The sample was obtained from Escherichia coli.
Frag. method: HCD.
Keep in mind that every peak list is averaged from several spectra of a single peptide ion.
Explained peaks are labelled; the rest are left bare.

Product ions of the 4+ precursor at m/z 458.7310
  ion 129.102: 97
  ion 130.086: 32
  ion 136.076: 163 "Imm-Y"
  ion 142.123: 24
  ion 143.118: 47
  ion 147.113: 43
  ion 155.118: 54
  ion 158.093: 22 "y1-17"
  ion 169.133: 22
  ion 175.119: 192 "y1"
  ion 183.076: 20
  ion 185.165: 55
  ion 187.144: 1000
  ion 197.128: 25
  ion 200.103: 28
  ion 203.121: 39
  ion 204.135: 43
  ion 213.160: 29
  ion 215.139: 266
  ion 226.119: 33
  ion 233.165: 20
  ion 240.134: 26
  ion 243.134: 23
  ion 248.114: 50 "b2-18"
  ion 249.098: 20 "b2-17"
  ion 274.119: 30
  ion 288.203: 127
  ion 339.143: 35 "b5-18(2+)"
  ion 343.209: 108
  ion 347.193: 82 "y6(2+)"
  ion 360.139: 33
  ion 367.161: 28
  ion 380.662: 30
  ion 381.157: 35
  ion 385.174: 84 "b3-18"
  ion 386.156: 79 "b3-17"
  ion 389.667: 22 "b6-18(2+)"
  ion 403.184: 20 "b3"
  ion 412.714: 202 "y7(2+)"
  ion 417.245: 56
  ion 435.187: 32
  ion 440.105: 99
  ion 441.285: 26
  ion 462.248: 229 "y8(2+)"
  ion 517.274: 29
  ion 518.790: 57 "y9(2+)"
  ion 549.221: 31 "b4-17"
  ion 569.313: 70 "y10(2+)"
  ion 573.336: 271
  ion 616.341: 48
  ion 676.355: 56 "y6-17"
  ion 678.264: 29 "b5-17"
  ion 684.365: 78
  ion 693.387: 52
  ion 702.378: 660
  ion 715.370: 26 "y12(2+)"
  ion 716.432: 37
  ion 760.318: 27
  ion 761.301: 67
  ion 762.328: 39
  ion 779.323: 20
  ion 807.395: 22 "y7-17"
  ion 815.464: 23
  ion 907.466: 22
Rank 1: QHHYETIVMGASFRR
Probability correct: 99%
Modifications: none
Elemental formula: C80H122N26O22S
Calculated mass: 1830.8948 Da
Backbone bonds with an ion: 7 of 14
Order not shown by the fragments: Q1-H3, Y4-E5, G10-R14